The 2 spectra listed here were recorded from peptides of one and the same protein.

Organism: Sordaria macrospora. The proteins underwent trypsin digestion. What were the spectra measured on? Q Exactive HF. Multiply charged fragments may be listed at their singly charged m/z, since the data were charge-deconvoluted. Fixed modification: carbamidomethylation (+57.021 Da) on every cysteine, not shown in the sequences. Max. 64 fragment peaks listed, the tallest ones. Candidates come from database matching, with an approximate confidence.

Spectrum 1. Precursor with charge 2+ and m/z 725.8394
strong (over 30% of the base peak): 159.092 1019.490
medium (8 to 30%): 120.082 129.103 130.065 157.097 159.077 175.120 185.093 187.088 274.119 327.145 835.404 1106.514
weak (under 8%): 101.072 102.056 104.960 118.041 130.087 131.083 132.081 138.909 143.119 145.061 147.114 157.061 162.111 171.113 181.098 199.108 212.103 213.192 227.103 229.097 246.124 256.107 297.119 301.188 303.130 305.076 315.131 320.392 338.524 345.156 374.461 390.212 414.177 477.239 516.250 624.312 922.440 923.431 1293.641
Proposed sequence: ASWSPSPNFSTGGR 99%
Peak annotations:
| m/z | ion |
|---|---|
| 120.082 | imm F |
| 131.083 | a2 |
| 157.097 | internal-SP-CO |
| 159.077 | b2 |
| 159.092 | imm W |
| 175.120 | y1 |
| 185.093 | internal-SP |
| 212.103 | internal-PN |
| 246.124 | internal-SW-CO |
| 256.107 | internal-SW-H2O |
| 274.119 | internal-SW |
| 303.130 | internal-STGG |
| 327.145 | b3-H2O |
| 345.156 | b3 |
| 390.212 | y4 |
| 414.177 | b4-H2O |
| 477.239 | y5 |
| 624.312 | y6 |
| 835.404 | y8 |
| 922.440 | y9 |
| 1019.490 | y10 |
| 1106.514 | y11 |

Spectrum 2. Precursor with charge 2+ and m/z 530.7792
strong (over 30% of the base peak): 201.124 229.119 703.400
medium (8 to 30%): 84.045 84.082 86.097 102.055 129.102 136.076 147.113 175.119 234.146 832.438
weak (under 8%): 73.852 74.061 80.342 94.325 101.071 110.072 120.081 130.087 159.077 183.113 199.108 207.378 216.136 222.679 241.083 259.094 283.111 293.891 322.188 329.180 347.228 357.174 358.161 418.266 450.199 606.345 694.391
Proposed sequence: VEEPTSALSK 99%
Peak annotations:
| m/z | ion |
|---|---|
| 74.061 | imm T |
| 84.045 | imm E-H2O |
| 84.082 | imm K-NH3 |
| 86.097 | imm L/I |
| 102.055 | imm E |
| 129.102 | y1-H2O |
| 130.087 | y1-NH3 |
| 147.113 | y1 |
| 159.077 | internal-SA |
| 199.108 | internal-PT |
| 201.124 | a2 |
| 216.136 | y2-H2O |
| 229.119 | b2 |
| 234.146 | y2 |
| 241.083 | internal-EE-H2O |
| 259.094 | internal-EE |
| 347.228 | y3 |
| 357.174 | internal-PTSA |
| 358.161 | b3 |
| 418.266 | y4 |
| 606.345 | y6 |
| 703.400 | y7 |
| 832.438 | y8 |

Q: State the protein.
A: PRO11 (pro11, A0A8S8ZGG8).

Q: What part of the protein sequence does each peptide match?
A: VEEPTSALSK (306-315), ASWSPSPNFSTGGR (495-508).

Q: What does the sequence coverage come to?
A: Sequence coverage is 3% (24 of 845 residues).